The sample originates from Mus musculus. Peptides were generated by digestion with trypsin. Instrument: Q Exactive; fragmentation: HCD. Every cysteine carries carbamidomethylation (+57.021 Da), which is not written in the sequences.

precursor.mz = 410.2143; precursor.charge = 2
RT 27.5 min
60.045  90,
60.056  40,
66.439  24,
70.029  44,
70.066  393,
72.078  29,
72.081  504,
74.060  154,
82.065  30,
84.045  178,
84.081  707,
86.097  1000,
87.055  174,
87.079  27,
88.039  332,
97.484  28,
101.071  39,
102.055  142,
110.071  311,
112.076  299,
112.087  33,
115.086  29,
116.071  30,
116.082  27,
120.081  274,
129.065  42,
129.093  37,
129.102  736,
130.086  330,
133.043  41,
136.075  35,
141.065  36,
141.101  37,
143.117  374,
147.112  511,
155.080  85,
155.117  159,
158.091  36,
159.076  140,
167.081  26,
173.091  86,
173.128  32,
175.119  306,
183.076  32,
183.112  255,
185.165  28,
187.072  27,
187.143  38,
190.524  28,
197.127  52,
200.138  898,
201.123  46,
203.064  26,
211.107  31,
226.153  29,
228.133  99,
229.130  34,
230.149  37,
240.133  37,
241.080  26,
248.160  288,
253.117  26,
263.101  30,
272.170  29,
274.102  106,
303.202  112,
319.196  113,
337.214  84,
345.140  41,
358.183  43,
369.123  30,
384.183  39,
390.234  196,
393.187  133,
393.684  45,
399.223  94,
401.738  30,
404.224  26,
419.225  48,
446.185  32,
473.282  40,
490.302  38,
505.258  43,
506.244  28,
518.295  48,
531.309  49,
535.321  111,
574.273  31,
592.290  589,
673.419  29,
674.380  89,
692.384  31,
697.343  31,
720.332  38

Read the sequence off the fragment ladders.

Taking the precursor at m/z 410.2143 with its charge of 2+, we get a neutral mass of 818.414 Da.

With water plus a proton (19.018) as the starting point, the y ladder from the C-terminus reads:
y1 147.112: +128.094 = K
y2 248.160: +101.048 = T
y3 319.196: +71.036 = A
y4 390.234: +71.038 = A
y5 505.258: +115.024 = D
y6 592.290: +87.032 = S
Between the last y ion and the whole peptide (MH+): 227.13 = a gap (could be A + R, or L/I + N, or Q + V, in either order)

Combined: [227.13 Da]SDAATK. These steps give only the mass of each gap.

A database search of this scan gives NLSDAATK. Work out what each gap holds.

227.13 = NL (calculated 227.127)
The peptide's calculated mass is 818.413 Da.

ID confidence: 99%
Annotated peaks: immonium S at 60.05, immonium T at 74.06, immonium K-NH3 at 84.08, immonium L/I at 86.10, a1 at 87.06, immonium D at 88.04, y1-H2O at 129.10, y1-NH3 at 130.09, y1 at 147.11, a2 at 200.14, b2-NH3 at 211.11, b2 at 228.13, y2-H2O at 230.15, y2 at 248.16, internal-SDA at 274.10, y3 at 319.20, internal-SDAA at 345.14, y4 at 390.23, y5 at 505.26, y6-H2O at 574.27, y6 at 592.29